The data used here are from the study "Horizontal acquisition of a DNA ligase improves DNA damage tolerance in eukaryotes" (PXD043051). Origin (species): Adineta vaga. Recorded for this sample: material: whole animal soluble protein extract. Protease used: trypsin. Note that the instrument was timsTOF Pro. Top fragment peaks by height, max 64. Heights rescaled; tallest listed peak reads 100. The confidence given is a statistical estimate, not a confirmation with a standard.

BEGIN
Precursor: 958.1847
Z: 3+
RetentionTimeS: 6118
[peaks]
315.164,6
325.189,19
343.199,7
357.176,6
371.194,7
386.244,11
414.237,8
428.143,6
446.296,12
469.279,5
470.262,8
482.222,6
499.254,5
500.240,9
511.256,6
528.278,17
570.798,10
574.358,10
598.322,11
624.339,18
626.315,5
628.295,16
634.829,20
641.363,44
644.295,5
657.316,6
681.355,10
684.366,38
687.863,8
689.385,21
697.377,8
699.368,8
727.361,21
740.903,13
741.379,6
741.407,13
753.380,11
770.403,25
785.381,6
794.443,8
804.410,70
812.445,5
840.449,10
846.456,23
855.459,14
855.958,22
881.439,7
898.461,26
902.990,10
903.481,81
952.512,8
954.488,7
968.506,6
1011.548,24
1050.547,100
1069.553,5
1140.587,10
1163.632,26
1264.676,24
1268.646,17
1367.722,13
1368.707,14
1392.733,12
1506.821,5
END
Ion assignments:
446.296,y4
574.358,y5 +Q
689.385,y6 +D
804.410,y7 +D
903.481,y8 +V
1050.547,y9 +F
1163.632,y10 +I
1264.676,y11 +T
1392.733,y12 +Q
315.164,b3 +ISN
414.237,b4 +V
528.278,b5 +N
641.363,b6 +I
770.403,b7 +E
898.461,b8 +Q
1011.548,b9 +I
1140.587,b10 +E
1268.646,b11 +Q
1367.722,b12 +V
687.863,y12-H2O++
794.443,y14-NH3++
511.256,b5-NH3
624.339,b6-NH3
753.380,b7-NH3
881.439,b8-NH3
952.512,prec-NH3+++
325.189,internal IQT-H2O
343.199,internal IQT
357.176,internal NIE
371.194,internal IEQ
469.279,internal QVIQ
470.262,internal IEQV
499.254,internal QIEQ
Peptide candidates:
  ISNVNIEQIEQVIQTIFVDDQSVIK, probability 0.99
Chemical formula: C127H210N32O43 | Calculated mass: 2871.5230 Da | Error: +3.2 ppm | Backbone bonds with an ion: 19 of 24 | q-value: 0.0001 | From protein: Uncharacterized protein (XAT740_LOCUS751, A0A813PQ85) | Position in protein: 121-145 | Measured neutral mass: 2871.532 Da | Residues whose order the peaks leave open: I1-N3, S22-K25